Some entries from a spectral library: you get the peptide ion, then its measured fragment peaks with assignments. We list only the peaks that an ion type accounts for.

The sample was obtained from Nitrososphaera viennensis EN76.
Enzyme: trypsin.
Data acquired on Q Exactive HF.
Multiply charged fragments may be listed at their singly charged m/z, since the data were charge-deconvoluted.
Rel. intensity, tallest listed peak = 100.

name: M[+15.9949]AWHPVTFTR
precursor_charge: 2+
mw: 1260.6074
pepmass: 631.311
MZ: [720.4029, 857.4617, 110.0714, 405.1587, 159.0918, 175.1187, 219.0802, 120.0808, 478.2189, 420.2306, 542.2175, 191.0844, 623.3536]
rel: [100, 42, 39, 14, 13, 9, 7, 7, 7, 6, 5, 5, 4]
label: ["y6+", "y7+", "imm. H", "b3+", "imm. W", "y1+", "b2+", "imm. F", "b4-CH4SO+", "y7-H2O++", "b4+", "a2+", "y5+"]
How sure: very high

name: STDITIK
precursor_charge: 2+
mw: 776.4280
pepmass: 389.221
MZ: [86.0968, 589.3547, 161.0918, 60.0449, 147.1126, 189.0871, 129.1024, 84.0812, 361.2433, 330.1655, 74.0605, 474.3280, 130.0863, 690.4016, 260.1965, 312.1558, 171.0761]
rel: [100, 67, 45, 43, 41, 33, 28, 22, 19, 17, 16, 16, 15, 14, 14, 13, 9]
label: ["imm. L/I", "y5+", "a2+", "a1+", "y1+", "b2+", "y1-H2O+", "imm. K-NH3", "y3+", "internal TDI", "imm. T", "y4+", "y1-NH3+", "y6+", "y2+", "internal TDI-H2O", "b2-H2O+"]
How sure: very high

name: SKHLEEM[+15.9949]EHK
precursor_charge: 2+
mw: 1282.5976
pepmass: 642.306
MZ: [1068.4767, 1283.6060, 129.1023, 931.4178, 110.0715, 335.1819, 216.1340, 818.3332, 1004.4725, 284.1718, 525.7360, 754.3392, 147.1124, 633.3027, 266.1608]
rel: [100, 66, 46, 36, 36, 23, 19, 19, 16, 13, 12, 9, 9, 7, 7]
label: ["y8+", "parent+", "y1-H2O+", "y7+", "imm. H", "b3-H2O+", "b2+", "y6+", "y8-CH4SO+", "y2+", "y8-H2O++", "y6-CH4SO+", "y1+", "parent-H2O++", "y2-H2O+"]
How sure: very high